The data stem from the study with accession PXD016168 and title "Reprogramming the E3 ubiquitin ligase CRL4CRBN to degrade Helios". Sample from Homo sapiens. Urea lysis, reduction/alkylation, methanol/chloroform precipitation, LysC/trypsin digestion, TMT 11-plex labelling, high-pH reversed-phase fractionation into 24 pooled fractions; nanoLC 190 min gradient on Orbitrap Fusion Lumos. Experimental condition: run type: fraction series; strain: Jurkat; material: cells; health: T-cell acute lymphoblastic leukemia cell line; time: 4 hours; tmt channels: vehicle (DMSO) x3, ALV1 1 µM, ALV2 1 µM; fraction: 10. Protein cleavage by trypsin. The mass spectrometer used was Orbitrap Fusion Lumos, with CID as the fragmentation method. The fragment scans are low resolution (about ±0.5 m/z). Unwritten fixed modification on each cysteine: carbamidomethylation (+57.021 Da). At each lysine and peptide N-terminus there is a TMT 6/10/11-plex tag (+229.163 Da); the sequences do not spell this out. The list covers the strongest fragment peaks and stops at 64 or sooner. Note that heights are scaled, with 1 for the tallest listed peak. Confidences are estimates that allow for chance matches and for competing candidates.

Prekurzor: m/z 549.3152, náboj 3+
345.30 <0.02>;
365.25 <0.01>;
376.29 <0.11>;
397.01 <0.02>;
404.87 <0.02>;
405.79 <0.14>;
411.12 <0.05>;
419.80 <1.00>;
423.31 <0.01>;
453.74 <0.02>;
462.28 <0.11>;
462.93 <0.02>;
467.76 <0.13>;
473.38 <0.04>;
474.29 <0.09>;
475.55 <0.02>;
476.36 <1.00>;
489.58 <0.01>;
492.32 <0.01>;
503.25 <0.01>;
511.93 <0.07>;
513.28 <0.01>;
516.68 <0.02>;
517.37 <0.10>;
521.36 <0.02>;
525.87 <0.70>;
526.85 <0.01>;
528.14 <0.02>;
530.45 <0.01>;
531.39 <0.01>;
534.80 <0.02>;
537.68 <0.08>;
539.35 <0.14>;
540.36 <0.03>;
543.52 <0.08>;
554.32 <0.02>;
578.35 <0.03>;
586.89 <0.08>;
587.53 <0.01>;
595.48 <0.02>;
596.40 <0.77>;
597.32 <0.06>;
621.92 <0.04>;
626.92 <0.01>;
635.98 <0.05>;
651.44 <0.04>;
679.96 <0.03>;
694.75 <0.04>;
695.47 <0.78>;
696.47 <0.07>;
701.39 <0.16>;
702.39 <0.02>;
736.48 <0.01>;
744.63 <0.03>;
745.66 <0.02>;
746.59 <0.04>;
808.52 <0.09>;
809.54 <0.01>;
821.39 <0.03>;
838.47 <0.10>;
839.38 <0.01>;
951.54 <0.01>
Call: EDLNHLVGYK [0.98]
Modifications: only the fixed ones
Elemental formula: C69[13C]8H122N16[15N]2O21
Mass error: -0.2 ppm
Matched intensity: 80%
Bond coverage: 7 of 9
Source protein: Nucleotide triphosphate diphosphatase NUDT15 (NUDT15, Q9NV35)
Position in protein: 151-160
Residues whose order the peaks leave open: E1-D2, L3-N4
Matched peaks:
  376.29 y1
  539.35 y2
  596.40 y3
  695.47 y4
  808.52 y5
  473.38 y6++
  586.89 y8++
  474.29 b2
  701.39 b4
  838.47 b5
  419.80 b5++
  951.54 b6
  476.36 b6++
  525.87 b7++
  554.32 b8++
  821.39 b5-NH3
  543.52 precursor-H2O+++
  540.36 y2 isotope
  597.32 y3 isotope
  696.47 y4 isotope
  702.39 b4 isotope
  809.54 y5 isotope
  839.38 b5 isotope